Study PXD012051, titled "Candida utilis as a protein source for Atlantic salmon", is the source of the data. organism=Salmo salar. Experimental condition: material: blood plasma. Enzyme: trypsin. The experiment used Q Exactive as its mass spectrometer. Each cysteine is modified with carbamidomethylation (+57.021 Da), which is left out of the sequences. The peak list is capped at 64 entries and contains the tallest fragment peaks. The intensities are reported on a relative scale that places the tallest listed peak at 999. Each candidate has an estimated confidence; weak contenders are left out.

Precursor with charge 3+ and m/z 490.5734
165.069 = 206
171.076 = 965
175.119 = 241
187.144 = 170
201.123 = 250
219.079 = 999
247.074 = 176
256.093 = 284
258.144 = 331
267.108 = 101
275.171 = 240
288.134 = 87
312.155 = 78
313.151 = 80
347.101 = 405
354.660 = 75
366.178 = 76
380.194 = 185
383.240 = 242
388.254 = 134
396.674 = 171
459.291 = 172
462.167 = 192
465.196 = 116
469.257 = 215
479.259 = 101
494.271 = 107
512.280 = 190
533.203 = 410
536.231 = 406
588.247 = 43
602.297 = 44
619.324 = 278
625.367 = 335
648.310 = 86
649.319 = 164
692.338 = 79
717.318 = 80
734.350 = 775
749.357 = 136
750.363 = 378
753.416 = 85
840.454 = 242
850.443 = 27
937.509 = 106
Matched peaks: y3+ 383.240 | y4+ 512.280 | y5+ 625.367 | y6+ 753.416 | y7+ 840.454 | y8+ 937.509 | y8++ 469.257 | b4+ 462.167 | b5+ 533.203 | y4-H2O+ 494.271 | PSQ internal 313.151 | EHV internal 366.178 | LEH internal 380.194 | LEHV internal 479.259 | PSQLEH internal 692.338
Sequences that fit:
  M(ox)QADAPSQLEHVK (0.98)
Intensity explained: 26% | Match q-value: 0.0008 | Neutral mass: 1468.698 Da | Order taken from the database: M1-D4, H11-K13